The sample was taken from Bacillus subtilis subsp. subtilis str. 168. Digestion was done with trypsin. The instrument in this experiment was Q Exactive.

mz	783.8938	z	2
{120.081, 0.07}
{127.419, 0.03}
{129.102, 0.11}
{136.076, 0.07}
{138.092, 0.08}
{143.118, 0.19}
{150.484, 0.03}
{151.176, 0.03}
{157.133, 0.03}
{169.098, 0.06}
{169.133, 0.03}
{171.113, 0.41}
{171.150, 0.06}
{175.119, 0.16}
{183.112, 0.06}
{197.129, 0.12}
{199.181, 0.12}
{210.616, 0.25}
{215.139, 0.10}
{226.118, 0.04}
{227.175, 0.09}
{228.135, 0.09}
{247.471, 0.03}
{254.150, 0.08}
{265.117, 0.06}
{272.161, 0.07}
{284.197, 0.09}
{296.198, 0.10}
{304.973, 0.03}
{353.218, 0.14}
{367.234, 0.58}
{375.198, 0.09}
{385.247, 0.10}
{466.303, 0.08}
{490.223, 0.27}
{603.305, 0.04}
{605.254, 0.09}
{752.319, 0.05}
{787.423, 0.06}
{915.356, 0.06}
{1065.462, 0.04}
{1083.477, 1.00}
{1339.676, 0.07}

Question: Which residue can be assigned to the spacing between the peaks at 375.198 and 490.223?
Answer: A gap of 115.025 fits aspartate (D), residue mass 115.027.

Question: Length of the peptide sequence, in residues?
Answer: Length: 14 residues.

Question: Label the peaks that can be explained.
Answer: 120.08 is immonium F; 136.08 is immonium Y; 143.12 is a(2); 169.10 is internal PA; 169.13 is internal VP-28; 171.11 is b(2); 175.12 is y(1); 197.13 is internal VP; 215.14 is internal IT; 284.20 is b(3); 367.23 is b(4)-18; 375.20 is y(3); 385.25 is b(4); 466.30 is b(5)-18; 490.22 is y(4); 605.25 is y(5); 752.32 is y(6); 1065.46 is y(9)-18; 1083.48 is y(9)

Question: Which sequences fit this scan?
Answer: AVITVPAYFN(+0.98)DAER (secure, 99%)

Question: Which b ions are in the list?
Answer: b2, b3 and b4.

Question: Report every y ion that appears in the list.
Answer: y1, y3, y4, y5, y6 and y9.